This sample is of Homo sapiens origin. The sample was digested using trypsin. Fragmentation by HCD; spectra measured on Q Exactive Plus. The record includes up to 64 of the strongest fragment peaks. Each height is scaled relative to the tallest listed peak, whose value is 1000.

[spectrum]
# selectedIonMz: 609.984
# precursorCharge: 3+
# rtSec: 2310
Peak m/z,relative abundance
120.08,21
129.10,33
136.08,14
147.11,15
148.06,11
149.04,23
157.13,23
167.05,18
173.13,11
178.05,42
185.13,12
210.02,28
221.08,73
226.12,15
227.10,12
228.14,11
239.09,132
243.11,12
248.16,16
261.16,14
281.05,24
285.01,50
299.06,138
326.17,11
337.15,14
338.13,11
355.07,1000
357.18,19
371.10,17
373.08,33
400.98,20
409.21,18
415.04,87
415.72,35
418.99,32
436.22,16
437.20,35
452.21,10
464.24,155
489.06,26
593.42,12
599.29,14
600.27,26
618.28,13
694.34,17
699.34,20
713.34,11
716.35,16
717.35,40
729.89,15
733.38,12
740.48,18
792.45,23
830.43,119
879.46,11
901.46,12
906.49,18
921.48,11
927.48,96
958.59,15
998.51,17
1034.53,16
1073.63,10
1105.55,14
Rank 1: PAPAEVPAPAPAAASASGPAK (confidence 35%) or anything else (confidence 65%)
Assignments: y1-H2O (129.10); y1 (147.11); y10++ (415.72); y11++ (464.24); b8 (733.38); b9 (830.43); b10 (901.46); y11 (927.48); b11 (998.51)